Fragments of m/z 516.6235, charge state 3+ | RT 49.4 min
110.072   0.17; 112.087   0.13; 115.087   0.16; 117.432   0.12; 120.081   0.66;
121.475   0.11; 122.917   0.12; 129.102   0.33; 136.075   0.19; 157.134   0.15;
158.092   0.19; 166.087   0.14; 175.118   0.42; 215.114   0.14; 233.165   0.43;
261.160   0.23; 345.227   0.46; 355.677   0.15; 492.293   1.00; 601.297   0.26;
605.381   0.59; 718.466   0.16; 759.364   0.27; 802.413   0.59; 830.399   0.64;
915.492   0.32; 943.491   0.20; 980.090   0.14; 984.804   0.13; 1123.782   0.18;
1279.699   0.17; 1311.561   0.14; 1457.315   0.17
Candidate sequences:
- LRDTDTGALLFIGR (prob. 0.99)
Mods: none
Monoisotopic mass: 1546.8467 Da
Bond coverage: 7 of 13
Cleavage: one end was not made by the enzyme
Stretches of unproven order: L1-D5, T6-G7, I12-G13
Labelled peaks: 175.118: y1, 345.227: y3, 492.293: y4, 605.381: y5, 718.466: y6, 601.297: b5, 759.364: b7, 830.399: b8, 943.491: b9, 158.092: y1-NH3, 215.114: y2-NH3, 802.413: a8, 915.492: a9, 233.165: internal LF-CO, 261.160: internal LF, 112.087: immonium R-NH3, 120.081: immonium F

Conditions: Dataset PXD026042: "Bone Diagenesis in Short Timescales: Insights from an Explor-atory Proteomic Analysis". Organism(s): Rattus rattus. Sample details: material: limb bone; extract: acid-insoluble guanidine hydrochloride extract. Peptides were produced with trypsin as the protease. The instrument in this experiment was Q Exactive HF.